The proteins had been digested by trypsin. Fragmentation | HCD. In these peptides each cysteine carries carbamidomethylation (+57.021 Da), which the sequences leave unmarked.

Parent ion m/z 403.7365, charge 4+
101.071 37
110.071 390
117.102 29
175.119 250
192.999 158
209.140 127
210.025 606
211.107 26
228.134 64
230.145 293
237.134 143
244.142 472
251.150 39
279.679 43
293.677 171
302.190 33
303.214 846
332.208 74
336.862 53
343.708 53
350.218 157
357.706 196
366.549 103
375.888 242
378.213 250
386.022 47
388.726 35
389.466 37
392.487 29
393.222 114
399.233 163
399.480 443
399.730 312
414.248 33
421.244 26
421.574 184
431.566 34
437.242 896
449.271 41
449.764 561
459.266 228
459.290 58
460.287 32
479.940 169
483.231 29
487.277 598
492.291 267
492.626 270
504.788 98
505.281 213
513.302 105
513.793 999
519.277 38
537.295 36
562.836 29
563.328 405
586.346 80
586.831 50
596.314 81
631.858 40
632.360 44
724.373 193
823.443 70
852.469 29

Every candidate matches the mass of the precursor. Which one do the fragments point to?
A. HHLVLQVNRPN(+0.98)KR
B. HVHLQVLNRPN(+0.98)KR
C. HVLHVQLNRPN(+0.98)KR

The answer is HVLHVQLNRPN(+0.98)KR, option C.

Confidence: 0.85
Lower-ranked matches: HVLHVQLN(+0.98)RPNKR 0.15
Fragment assignments, taking the likeliest candidate:
175.119,y1
303.214,y2
393.222,y6++
449.764,y7++
513.793,y8++
563.328,y9++
375.888,y9+++
631.858,y10++
421.574,y10+++
459.266,y11+++
492.291,y12+++
237.134,b2
350.218,b3
487.277,b4
244.142,b4++
586.346,b5
293.677,b5++
357.706,b6++
414.248,b7++
366.549,b9+++
437.242,b11+++
479.940,b12+++
505.281,y8-NH3++
332.208,b3-H2O
209.140,a2
399.233,precursor-H2O++++
399.480,precursor-NH3++++
228.134,VQ internal
251.150,LH internal
483.231,NRPN(+0.98) internal
101.071,imm Q
110.071,imm H
399.730,precursor-NH3++++ isotope
492.626,y12+++ isotope
632.360,y10++ isotope